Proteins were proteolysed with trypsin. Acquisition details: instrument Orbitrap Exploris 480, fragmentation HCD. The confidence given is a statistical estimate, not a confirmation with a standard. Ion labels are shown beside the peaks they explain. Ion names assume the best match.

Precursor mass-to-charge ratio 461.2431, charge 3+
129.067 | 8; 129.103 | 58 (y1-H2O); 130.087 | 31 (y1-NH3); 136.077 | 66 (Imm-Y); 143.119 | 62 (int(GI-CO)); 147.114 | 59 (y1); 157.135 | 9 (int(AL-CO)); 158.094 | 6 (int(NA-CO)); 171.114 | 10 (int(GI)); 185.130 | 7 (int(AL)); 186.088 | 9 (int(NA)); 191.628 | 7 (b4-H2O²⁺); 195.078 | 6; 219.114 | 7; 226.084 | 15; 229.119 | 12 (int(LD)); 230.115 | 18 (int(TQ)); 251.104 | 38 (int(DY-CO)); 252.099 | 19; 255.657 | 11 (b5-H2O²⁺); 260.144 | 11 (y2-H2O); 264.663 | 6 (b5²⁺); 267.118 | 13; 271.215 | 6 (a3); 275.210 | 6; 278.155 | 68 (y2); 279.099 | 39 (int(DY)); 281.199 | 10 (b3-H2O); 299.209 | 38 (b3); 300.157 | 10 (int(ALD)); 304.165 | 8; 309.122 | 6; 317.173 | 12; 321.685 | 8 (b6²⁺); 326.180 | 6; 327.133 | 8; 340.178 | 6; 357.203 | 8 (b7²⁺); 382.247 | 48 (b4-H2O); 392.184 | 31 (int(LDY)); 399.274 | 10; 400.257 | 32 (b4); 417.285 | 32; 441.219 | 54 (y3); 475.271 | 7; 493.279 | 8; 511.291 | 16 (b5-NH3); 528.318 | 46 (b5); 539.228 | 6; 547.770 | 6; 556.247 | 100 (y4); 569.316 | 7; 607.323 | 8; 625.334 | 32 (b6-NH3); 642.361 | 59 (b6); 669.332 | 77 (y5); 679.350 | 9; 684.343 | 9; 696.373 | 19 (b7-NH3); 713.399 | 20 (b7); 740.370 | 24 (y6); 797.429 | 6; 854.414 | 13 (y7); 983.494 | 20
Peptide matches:
#1 KGITQNALDYMK - confident, 99%
Modifications: none
Monoisotopic mass: 1380.7071 Da
Explained intensity: 83%
Cleavages seen: 9 of 11
Neutral mass: 1380.707 Da
Specificity: one end was not made by the enzyme